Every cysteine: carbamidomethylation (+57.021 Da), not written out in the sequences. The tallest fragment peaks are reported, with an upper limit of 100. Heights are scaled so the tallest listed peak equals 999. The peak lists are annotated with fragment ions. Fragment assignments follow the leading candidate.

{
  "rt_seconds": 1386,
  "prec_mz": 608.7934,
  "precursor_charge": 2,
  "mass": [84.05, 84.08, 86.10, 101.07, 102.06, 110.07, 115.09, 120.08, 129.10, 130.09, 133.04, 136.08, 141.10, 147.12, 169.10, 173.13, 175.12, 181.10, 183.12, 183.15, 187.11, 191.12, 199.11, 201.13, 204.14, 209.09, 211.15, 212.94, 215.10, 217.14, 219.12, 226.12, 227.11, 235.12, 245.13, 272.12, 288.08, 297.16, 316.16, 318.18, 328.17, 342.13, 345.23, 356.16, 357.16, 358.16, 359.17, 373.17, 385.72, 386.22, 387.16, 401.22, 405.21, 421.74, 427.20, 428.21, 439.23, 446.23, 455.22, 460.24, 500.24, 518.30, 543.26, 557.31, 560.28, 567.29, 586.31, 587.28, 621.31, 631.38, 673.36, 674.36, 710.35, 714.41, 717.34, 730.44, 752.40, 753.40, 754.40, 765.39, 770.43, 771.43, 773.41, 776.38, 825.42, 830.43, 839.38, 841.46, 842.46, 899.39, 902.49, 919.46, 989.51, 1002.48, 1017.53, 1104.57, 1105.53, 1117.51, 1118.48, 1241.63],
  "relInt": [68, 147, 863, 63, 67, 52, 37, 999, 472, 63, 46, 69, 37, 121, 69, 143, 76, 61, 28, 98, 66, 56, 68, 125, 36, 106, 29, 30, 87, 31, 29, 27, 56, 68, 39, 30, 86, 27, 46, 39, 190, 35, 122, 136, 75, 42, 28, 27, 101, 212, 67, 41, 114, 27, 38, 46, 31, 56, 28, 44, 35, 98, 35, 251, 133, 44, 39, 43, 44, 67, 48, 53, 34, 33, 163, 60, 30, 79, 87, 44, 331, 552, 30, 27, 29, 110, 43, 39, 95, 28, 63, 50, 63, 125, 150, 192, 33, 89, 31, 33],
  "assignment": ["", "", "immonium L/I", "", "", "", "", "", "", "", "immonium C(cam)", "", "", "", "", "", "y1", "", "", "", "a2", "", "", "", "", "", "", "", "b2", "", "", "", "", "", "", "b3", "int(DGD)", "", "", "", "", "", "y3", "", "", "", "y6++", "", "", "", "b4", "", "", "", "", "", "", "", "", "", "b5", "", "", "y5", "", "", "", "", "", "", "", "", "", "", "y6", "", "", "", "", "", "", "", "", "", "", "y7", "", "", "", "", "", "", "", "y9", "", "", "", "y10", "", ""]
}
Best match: VDGDLCPDGIR (99%)
Mods: only the fixed ones
Precursor error: +13.8 ppm
Matched intensity: 23%
Bonds covered: 8 of 10
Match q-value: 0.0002
Source protein: Cation-independent mannose-6-phosphate receptor (IGF2R, P11717)
Protein positions: 1456-1466
Protein's organism: Homo sapiens
Observed mass: 1215.572 Da
Peptide ends: one end was not made by the enzyme
Residues the ladder does not order: P7-D8, G9-I10

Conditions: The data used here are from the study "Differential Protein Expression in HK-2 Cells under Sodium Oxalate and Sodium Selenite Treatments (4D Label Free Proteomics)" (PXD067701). The sample originates from Homo sapiens. Recorded for this sample: strain: HK-2; material: cells. The digesting enzyme was trypsin. These are HCD spectra acquired on Q Exactive.